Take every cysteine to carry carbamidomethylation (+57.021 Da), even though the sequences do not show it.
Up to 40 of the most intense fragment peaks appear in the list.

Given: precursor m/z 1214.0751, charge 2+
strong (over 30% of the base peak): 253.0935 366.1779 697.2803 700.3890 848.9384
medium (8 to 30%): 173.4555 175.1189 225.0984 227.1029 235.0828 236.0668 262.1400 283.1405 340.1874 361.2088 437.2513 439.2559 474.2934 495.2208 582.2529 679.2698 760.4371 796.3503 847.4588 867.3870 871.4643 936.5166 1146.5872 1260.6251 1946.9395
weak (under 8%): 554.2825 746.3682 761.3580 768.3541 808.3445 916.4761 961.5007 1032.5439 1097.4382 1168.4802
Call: DHIESDVAN(deam)DAINANFPEIVDK
Assignment confidence: good
Modifications: deamidation on N9 | Elemental formula: C104H159N27O40 | Theoretical neutral mass: 2426.1238 Da | Precursor mass error: +4.9 ppm | Protein match: Trigger factor (tig, Q8R5Z2) | Precursor neutral mass: 2426.136 Da
Ions assigned:
- b2, 253.0935
- y6, 700.3890
- b3, 366.1779
- b6, 697.2803
- internal-PEI, 340.1874
- b7, 796.3503
- internal-PE, 227.1029
- b4, 495.2208
- y2, 262.1400
- b8, 867.3870
- a2, 225.0984
- y4, 474.2934
- y10, 1146.5872
- y7, 847.4588
- y3, 361.2088
- b6-18, 679.2698
- b2-18, 235.0828
- internal-PEIV, 439.2559
- b5, 582.2529
- y8, 961.5007
- internal-PEIVD, 554.2825
- b11, 1168.4802
- y9, 1032.5439
- a7, 768.3541
- b10, 1097.4382

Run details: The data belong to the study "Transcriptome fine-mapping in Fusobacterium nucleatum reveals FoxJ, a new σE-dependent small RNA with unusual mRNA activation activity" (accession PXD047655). The material is from Fusobacterium nucleatum subsp. nucleatum ATCC 23726. The sample: strain: ATCC 23726; material: cells; genome: NZ_CP028109.1. Digest: trypsin. Precursors were fragmented using HCD; instrument: Orbitrap Fusion.